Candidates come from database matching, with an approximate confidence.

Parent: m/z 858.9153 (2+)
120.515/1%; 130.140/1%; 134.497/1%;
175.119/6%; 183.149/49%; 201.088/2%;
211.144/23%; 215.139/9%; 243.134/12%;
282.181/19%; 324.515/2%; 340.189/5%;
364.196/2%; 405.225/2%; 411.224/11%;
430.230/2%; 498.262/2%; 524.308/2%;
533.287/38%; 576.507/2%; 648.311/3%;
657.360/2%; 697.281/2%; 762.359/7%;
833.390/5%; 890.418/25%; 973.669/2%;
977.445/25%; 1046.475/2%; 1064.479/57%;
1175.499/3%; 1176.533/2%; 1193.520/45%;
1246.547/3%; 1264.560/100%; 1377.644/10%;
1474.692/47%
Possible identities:
1. LEPIAESSGANN[Deamidated]GAMVR, very high
Mods: deamidation on N12 | Formula: C70H117N21O27S | Calculated mass: 1715.8148 Da | Precursor mass error: +0.7 ppm | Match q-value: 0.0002 | Protein's organism: Trichoplusia ni | Neutral mass: 1715.816 Da | Order taken from the database: L1-E2, G13-A14, M15-V16
Ion assignments: 175.119 y1 | 405.225 y3 | 533.287 y5 | 648.311 y6 | 762.359 y7 | 833.390 y8 | 890.418 y9 | 977.445 y10 | 1064.479 y11 | 1193.520 y12 | 1264.560 y13 | 1377.644 y14 | 1474.692 y15 | 243.134 b2 | 340.189 b3 | 524.308 b5 | 1046.475 y11-18 | 1175.499 y12-18 | 1246.547 y13-18 | 215.139 a2 | 183.149 int. PI-28 | 201.088 int. AE | 211.144 int. PI | 282.181 int. PIA | 411.224 int. EPIA

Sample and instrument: Organisms in this study: Spodoptera frugiperda and Trichoplusia ni. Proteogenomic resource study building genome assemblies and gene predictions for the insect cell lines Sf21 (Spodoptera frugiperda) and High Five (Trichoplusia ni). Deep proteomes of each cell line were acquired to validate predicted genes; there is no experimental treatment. Conditions of this sample: strain: High Five; material: cells; extract: tryptic peptides, high pH reversed-phase prefractionated; method: MaxQuant Andromeda peak list, HCD FTMS. Enzyme: trypsin. Note that fragments of known charge are reported as if singly charged.